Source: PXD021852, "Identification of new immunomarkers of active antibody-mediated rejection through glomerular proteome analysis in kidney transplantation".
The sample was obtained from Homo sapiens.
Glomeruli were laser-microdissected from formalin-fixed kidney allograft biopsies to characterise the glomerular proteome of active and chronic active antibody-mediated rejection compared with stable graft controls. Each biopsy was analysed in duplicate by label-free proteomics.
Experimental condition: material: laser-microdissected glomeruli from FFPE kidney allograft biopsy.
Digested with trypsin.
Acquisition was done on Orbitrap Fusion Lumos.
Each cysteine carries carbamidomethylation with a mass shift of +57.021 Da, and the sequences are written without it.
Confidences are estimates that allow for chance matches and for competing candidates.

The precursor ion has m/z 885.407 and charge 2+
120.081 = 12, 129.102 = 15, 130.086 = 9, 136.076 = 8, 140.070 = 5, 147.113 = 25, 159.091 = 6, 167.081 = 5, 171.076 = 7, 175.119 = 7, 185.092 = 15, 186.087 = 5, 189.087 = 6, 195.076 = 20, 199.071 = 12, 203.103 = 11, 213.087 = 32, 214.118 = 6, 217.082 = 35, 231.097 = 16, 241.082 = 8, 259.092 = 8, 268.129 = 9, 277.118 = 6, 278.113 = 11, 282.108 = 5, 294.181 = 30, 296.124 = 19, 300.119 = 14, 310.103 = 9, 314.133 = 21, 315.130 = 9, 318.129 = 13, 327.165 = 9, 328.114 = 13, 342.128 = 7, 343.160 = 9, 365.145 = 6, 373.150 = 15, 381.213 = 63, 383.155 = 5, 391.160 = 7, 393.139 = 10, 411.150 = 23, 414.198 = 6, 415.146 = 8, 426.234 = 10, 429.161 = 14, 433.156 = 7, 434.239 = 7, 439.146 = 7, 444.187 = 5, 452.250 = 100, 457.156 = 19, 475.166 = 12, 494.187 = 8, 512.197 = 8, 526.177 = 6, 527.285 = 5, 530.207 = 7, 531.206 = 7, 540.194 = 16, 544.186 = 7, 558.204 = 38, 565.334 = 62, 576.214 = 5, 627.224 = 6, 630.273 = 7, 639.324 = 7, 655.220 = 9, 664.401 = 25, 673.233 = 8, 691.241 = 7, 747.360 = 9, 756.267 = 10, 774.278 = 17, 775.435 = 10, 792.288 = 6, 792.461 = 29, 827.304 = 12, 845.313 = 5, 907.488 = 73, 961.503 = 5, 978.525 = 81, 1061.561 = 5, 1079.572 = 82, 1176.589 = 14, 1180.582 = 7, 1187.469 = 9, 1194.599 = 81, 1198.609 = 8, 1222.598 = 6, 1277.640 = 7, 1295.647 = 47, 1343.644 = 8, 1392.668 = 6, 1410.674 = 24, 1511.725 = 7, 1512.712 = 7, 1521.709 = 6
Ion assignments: 120.081 immonium F, 129.102 y1-18, 130.086 y1-17, 147.113 y1, 189.087 int. DT-28, 199.071 int. DT-18, 203.103 a2, 213.087 b2-18, 217.082 int. DT, 231.097 b2, 294.181 y2, 300.119 int. TDT-18, 315.130 int. ADQ, 318.129 int. TDT, 342.128 b3-18, 343.160 int. DQV, 381.213 y3, 414.198 int. ADQV, 433.156 int. DTDT, 434.239 y4-18, 452.250 y4, 457.156 b4-18, 475.166 b4, 558.204 b5-18, 565.334 y5, 576.214 b5, 639.324 y12-18^2+, 664.401 y6, 673.233 b6-18, 691.241 b6, 774.278 b7-18, 775.435 y7-17, 792.288 b7, 792.461 y7, 845.313 b8-18, 907.488 y8, 961.503 y9-17, 978.525 y9, 1061.561 y10-18, 1079.572 y10, 1176.589 y11-18, 1187.469 b11-18, 1194.599 y11, 1277.640 y12-18, 1295.647 y12, 1392.668 y13-18, 1410.674 y13, 1521.709 y14-18
Proposed sequence: ETT(+27.99)DTDTADQVIASFK
Certainty: 0.65
Close rivals: ET(+27.99)TDTDTADQVIASFK [0.20]; (+27.99)-ETTDTDTADQVIASFK [0.05]
Too few site-determining ions to place the modification firmly.
Protein's organism: Homo sapiens | Measured neutral mass: 1768.799 Da